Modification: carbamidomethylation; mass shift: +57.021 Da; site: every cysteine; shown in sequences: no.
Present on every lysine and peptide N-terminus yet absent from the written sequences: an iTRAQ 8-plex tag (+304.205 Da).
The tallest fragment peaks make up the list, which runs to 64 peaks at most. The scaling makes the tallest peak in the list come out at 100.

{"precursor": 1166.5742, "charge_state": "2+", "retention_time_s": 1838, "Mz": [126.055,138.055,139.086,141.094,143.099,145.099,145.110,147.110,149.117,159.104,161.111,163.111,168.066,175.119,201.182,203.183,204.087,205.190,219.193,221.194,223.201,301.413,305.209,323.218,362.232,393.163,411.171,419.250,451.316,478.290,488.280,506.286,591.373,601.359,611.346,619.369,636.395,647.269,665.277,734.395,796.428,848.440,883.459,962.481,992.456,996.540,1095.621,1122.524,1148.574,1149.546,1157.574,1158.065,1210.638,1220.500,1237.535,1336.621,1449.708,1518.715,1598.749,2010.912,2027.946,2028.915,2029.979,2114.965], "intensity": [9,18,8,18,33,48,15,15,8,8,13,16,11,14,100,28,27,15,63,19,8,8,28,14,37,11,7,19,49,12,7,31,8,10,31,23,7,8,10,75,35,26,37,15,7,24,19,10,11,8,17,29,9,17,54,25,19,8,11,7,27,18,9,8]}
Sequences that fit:
  GGSLDNNCDVLSGQCK (very high, 99%)
Mods: only the fixed ones; Formula: C80[13C]14H158N28[15N]2O34S2; Precursor mass error: -3.0 ppm; Bonds covered: 14 of 15; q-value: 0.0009; From protein: Laminin subunit beta-1 (C7M84_007646, A0A423TBN1); Position in protein: 461-476; Precursor neutral mass: 2331.134 Da
Peak labels:
  451.32 y1
  611.35 y2
  796.43 y4
  883.46 y5
  996.54 y6
  1095.62 y7
  1210.64 y8
  1598.75 y11
  362.23 b1
  419.25 b2
  506.29 b3
  619.37 b4
  734.40 b5
  848.44 b6
  962.48 b7
  1122.52 b8
  1237.54 b9
  1336.62 b10
  1449.71 b11
  488.28 b3-H2O
  601.36 b4-H2O
  1220.50 b9-NH3
  1518.72 b12-H2O
  478.29 a3
  591.37 a4
  1157.57 prec-H2O^2
  1158.07 prec-NH3^2
  305.21 whole tag

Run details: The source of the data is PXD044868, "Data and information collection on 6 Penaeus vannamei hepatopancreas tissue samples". The origin of the sample is Penaeus vannamei. Conditions of this sample: material: hepatopancreas; treatment: white spot syndrome virus infection; time: 12 h post infection. Cleaved with trypsin. Mass spectrometer: Q Exactive HF.